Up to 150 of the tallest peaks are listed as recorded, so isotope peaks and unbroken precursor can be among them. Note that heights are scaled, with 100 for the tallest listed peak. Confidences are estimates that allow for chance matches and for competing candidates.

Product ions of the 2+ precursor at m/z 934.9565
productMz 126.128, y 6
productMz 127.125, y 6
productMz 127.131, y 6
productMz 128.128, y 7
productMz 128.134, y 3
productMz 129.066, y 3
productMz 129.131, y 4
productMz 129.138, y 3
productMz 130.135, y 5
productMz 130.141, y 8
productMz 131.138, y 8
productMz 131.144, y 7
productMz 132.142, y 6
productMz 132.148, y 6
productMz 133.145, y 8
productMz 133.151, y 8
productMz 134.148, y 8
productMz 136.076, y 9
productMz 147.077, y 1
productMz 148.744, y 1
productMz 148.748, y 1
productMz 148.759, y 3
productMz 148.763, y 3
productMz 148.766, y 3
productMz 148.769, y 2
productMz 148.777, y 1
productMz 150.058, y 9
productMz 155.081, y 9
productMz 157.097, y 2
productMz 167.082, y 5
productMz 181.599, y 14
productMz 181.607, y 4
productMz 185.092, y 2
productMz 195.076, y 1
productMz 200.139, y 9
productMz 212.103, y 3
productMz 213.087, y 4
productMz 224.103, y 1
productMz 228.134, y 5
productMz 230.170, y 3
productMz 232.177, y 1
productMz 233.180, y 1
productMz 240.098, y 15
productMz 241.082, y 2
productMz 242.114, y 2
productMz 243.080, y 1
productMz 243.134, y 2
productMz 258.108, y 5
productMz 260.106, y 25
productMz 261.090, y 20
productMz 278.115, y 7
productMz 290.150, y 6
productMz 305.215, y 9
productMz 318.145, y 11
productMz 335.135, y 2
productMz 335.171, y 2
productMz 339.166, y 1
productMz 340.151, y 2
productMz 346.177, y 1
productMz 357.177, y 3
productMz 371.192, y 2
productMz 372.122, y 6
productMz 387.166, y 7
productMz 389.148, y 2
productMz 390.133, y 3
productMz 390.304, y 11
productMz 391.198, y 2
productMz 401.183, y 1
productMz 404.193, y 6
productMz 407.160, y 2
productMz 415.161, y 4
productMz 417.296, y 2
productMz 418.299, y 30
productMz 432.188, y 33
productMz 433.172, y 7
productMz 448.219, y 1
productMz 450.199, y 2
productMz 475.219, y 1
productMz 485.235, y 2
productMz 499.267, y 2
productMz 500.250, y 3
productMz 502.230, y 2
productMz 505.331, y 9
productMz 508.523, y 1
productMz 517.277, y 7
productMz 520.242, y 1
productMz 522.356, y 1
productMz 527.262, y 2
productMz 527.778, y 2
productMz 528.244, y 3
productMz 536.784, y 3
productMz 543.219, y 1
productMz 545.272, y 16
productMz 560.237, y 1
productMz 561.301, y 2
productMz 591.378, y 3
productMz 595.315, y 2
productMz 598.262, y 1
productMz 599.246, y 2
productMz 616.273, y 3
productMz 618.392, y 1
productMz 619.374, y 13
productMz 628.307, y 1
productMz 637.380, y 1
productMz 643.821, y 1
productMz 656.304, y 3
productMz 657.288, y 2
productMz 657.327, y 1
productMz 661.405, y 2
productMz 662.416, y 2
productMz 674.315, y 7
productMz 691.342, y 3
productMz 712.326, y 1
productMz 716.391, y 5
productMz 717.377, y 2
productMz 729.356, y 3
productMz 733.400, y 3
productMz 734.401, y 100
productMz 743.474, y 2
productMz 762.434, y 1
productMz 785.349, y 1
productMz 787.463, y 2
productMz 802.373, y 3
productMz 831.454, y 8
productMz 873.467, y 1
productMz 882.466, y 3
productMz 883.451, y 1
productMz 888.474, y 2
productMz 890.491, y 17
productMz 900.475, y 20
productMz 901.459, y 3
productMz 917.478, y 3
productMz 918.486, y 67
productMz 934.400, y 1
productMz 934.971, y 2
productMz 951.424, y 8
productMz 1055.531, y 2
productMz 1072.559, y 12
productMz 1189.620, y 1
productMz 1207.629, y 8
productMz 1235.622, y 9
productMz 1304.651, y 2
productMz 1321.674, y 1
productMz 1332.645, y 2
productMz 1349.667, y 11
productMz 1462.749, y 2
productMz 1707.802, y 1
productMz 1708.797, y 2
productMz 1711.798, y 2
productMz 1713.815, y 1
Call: [TMTpro]-ISNDPSPGYNIEQM (99%)
Calculated mass: 1867.8947 Da
Error: +2.0 ppm
Protein: tRNA N6-adenosine threonylcarbamoyltransferase (Osgep, Q8BWU5)
Location: 170-183
Neutral mass: 1867.898 Da
Termini: one end was not made by the enzyme
Residues the ladder does not order: P7-G8
Fragment annotation:
b4	734.401
b6	918.486
PGYN internal	432.188
b1	418.299
y2-H2O	260.106
y2-NH3	261.090
b6-H2O	900.475
a6	890.491
PGYNI internal	545.272
EQ-H2O internal	240.098
b3	619.374
b8	1072.559
a1	390.304
PGY internal	318.145
b10	1349.667
b2	505.331
b9	1235.622
immonium Y	136.076
y1	150.058
PG internal	155.081
cleaved tag	305.215
NI-CO internal	200.139
reporter ion	131.138
reporter ion	133.151
a9	1207.629
y8	951.424
reporter ion	133.145
reporter ion	130.141
b5	831.454
reporter ion	134.148
y2	278.115
PGYNIE internal	674.315
reporter ion	128.128
reporter ion	131.144
reporter ion	126.128
reporter ion	127.131
reporter ion	132.148
reporter ion	132.142
reporter ion	127.125
NI internal	228.134
PS-H2O internal	167.082
reporter ion	130.135
b4-H2O	716.391
EQ internal	258.108
DP internal	213.087
reporter ion	129.131
b6-NH3	901.459
NIE internal	357.177
y5-H2O	616.273
a3	591.378
reporter ion	128.134
reporter ion	129.138
y3-NH3	390.133
GYN internal	335.135
IEQ internal	371.192
IE internal	243.134
y3-H2O	389.148
b11	1462.749
YNI internal	391.198
b4-NH3	717.377
y4-H2O	502.230
PS internal	185.092
b10-NH3	1332.645
y3	407.160
b8-NH3	1055.531
PS-CO internal	157.097
NIEQ internal	485.235
SPG internal	242.114
a10	1321.674
SPG-H2O internal	224.103
GYNI internal	448.219
PSPG internal	339.166
y4	520.242

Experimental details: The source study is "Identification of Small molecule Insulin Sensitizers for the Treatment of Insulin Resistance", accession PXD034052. Sample organism: Mus musculus. Recorded for this sample: multiplex: pooled TMTpro-16plex channels of mixed experimental conditions. Proteolysis was carried out with trypsin. Which instrument and fragmentation? Orbitrap Eclipse and HCD.